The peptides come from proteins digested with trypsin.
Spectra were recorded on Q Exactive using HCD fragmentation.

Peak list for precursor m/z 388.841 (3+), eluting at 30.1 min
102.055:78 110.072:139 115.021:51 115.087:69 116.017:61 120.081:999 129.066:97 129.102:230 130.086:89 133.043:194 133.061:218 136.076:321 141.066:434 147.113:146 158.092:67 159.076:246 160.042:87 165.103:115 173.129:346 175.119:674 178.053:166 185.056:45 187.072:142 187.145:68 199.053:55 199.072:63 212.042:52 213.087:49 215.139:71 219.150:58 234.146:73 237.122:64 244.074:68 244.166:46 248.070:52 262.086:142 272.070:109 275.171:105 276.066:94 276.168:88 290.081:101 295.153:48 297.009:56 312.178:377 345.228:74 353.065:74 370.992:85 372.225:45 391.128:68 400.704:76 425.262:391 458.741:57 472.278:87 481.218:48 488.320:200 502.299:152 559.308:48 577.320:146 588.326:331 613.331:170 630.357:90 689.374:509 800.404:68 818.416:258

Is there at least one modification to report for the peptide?
The answer is yes: carbamidomethylation on C3.

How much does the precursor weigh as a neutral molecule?
The neutral mass is 1163.501 Da, from (m/z − 1.00728) × 3.

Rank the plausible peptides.
ADC[Carbamidomethyl]ETYLHR (99%)

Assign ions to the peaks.
102.055 = imm E, 110.072 = imm H, 133.043 = imm C(cam), 136.076 = imm Y, 158.092 = y1-NH3, 159.076 = a2, 175.119 = y1, 187.072 = b2, 295.153 = y2-NH3, 312.178 = y2, 391.128 = internal-C[Carbamidomethyl]ET, 400.704 = y6-H2O++, 425.262 = y3, 481.218 = y7-NH3++, 588.326 = y4, 689.374 = y5, 800.404 = y6-H2O, 818.416 = y6